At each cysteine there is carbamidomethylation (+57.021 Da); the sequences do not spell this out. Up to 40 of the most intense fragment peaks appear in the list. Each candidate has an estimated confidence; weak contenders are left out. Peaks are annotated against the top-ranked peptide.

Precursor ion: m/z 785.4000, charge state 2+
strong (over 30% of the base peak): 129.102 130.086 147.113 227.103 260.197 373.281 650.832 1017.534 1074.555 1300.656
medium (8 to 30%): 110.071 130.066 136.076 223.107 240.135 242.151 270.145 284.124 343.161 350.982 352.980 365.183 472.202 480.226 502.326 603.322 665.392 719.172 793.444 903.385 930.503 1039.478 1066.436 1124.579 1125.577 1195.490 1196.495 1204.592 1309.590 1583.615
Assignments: y11^2 at 650.83, y1 at 147.11, y11 at 1300.66, y2 at 260.20, internal-PE at 227.10, y9 at 1074.56, y1-H2O at 129.10, y1-NH3 at 130.09, y3 at 373.28, y8 at 1017.53, internal-PEG at 284.12, y5 at 665.39, y6 at 793.44, y7 at 930.50, b2 at 270.15, a2 at 242.15, H immonium at 110.07, y4 at 502.33, Y immonium at 136.08
Best hit: (ac)-NIPEGSHQYELLK - almost certain
Modified residues: acetylation on the N-terminus
Chemical formula: C70H108N18O23
Explained intensity: 72%
Backbone bonds with an ion: 10 of 12
Order not fixed by the main ion series: N1-I2, P3-E4

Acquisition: The biological material was derived from Homo sapiens. enzyme=trypsin. Fragmentation | HCD.